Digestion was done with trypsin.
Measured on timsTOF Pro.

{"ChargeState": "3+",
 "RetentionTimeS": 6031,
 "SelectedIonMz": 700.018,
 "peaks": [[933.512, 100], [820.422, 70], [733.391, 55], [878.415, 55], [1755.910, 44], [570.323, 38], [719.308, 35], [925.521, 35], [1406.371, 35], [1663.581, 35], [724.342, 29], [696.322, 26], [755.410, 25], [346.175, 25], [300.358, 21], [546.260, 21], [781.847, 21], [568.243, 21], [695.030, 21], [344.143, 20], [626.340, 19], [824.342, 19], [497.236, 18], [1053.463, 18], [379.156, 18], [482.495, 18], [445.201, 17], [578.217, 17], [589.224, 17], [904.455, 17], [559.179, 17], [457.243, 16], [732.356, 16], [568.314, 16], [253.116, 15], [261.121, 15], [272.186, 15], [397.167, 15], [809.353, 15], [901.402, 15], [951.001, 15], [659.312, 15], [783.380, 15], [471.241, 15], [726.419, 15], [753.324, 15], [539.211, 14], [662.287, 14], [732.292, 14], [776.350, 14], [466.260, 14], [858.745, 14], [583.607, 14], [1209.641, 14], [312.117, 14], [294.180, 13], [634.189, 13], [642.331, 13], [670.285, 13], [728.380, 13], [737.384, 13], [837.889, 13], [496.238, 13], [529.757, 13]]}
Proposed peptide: DLDPTTVM[Oxidation]YLLSYIYFK 99%
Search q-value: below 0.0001
Residues whose order the peaks leave open: D1-D3, P4-T6, V7-M8, Y9-L10, F16-K17
Matched peaks: y2 at 294.180; y3 at 457.243; y4 at 570.323; y5 at 733.391; y6 at 820.422; y7 at 933.512; y9 at 1209.641; y11(2+) at 728.380; b3 at 344.143; b7-18 at 724.342; internal PTTVM[Oxidation] at 546.260